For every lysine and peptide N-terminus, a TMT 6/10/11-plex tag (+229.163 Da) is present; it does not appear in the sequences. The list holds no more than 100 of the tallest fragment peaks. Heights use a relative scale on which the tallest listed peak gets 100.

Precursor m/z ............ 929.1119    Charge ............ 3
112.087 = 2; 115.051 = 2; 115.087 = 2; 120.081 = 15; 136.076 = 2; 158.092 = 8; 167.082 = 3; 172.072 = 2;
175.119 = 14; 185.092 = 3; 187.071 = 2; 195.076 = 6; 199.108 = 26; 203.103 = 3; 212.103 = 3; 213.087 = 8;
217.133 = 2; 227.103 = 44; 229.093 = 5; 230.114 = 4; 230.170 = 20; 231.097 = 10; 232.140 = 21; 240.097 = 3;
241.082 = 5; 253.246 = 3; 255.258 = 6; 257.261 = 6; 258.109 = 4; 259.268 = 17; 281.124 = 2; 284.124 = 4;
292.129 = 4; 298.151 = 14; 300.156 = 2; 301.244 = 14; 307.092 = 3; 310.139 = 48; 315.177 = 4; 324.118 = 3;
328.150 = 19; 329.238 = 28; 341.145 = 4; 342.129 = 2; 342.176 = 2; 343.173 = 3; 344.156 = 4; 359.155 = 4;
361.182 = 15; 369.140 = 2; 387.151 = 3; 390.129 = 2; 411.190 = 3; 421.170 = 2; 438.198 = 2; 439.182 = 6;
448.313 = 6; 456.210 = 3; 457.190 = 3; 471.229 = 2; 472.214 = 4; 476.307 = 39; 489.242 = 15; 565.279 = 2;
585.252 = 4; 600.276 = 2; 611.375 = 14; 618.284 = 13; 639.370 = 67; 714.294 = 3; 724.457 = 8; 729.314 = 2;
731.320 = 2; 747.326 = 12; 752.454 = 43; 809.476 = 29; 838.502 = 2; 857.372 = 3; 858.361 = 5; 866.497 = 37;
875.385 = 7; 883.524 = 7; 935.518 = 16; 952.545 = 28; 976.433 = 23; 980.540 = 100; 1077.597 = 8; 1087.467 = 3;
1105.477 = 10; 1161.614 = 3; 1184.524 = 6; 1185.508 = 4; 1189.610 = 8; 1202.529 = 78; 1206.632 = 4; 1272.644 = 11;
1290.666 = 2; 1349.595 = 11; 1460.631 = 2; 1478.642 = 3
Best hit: VFYLGGNPETEFPETQEEQQ(deam)GR
Match probability: 98%
PTMs: deamidation on Q20
Elemental formula: C120[13C]4H182N29[15N]O43
Error: +2.0 ppm
Explained intensity: 87%
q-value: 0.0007
Neutral mass: 2784.314 Da
Annotated peaks: {"112.09": "imm(R-NH3)", "115.05": "int. GG", "120.08": "imm(F)", "136.08": "imm(Y)", "158.09": "y1-NH3", "172.07": "int. GN", "175.12": "y1", "187.07": "int. Q(deam)G", "199.11": "int. PE-CO", "203.10": "int. ET-CO", "212.10": "int. NP", "213.09": "int. ET-H2O", "227.10": "int. PE", "229.09": "int. GGN", "230.11": "int. TQ", "230.17": "tag ion", "231.10": "int. ET", "232.14": "y2", "240.10": "int. QE-H2O", "258.11": "int. QE", "301.24": "a1", "310.14": "int. PET-H2O", "328.15": "int. PET", "329.24": "b1", "341.15": "int. NPE", "342.18": "int. LGGN", "343.17": "y3-H2O", "344.16": "y3-NH3", "359.16": "int. ETQ", "361.18": "y3", "369.14": "int. QEE-H2O", "387.15": "int. QEE", "438.20": "y7 2+", "448.31": "a2", "456.21": "int. PETQ", "457.19": "int. PETE", "471.23": "y4-H2O", "472.21": "y4-NH3", "476.31": "b2", "489.24": "y4", "585.25": "int. PETQE", "600.28": "y5-H2O", "611.38": "a3", "618.28": "y5", "639.37": "b3", "714.29": "int. PETQEE", "724.46": "a4", "729.31": "y6-H2O", "747.33": "y6", "752.45": "b4", "809.48": "b5", "838.50": "a6", "857.37": "y7-H2O", "858.36": "y7-NH3", "866.50": "b6", "875.39": "y7", "952.55": "a7", "976.43": "y8", "980.54": "b7", "1077.60": "b8", "1087.47": "y9-H2O", "1105.48": "y9", "1184.52": "y10-H2O", "1185.51": "y10-NH3", "1189.61": "b9-NH3", "1202.53": "y10", "1206.63": "b9", "1290.67": "b10-NH3", "1349.60": "y11", "1460.63": "y12-H2O", "1478.64": "y12"}

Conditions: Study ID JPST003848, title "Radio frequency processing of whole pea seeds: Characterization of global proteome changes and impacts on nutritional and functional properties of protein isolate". This one is from Lathyrus oleraceus subsp. oleraceus. Yellow pea seeds were treated with radio frequency processing and the protein isolate was analysed by TMT-labelled global proteomics. Runs are fractions of two TMT plexes; the mixed conditions are labelled within each run. Conditions of this sample: material: seed protein isolate. Digestion: trypsin. Data acquired on Q Exactive.